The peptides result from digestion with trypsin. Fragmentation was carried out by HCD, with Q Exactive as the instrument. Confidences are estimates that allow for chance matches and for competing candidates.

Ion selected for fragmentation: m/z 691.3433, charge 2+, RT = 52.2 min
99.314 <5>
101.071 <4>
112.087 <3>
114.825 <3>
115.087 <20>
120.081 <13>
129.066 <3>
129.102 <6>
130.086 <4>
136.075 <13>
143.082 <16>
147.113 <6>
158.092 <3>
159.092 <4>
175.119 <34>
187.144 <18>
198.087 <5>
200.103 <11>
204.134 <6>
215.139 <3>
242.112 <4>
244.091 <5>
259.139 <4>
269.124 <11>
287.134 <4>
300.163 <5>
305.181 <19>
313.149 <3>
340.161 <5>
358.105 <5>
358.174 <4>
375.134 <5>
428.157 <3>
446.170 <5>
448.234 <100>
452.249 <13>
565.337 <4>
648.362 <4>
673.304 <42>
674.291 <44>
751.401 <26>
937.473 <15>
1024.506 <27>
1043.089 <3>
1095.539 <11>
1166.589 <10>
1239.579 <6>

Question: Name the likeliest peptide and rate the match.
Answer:
1) AAGSASWGELFTGK (99%)

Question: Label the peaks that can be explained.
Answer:
a2 115.087
Imm-F 120.081
y1-H2O 129.102
y1-NH3 130.086
b2 143.082
y1 147.113
Imm-W 159.092
b3 200.103
y2 204.134
a4 259.139
b4-H2O 269.124
b4 287.134
y3 305.181
b5-H2O 340.161
b5 358.174
y4 452.249
y5 565.337
y7 751.401
y8 937.473
y9 1024.506
y10 1095.539
y12 1239.579

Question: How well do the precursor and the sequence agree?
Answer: A theoretical m/z of 691.3410 puts the error at +3.4 ppm.

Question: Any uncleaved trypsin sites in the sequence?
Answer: Count: 0.

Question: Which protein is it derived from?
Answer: Low-affinity glucose transporter HXT3 (HXT3, P32466), residues 302 to 315.

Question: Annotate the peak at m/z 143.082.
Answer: You are looking at b2 at m/z 143.082, which corresponds to the first 2 residues (AA), charge 1+.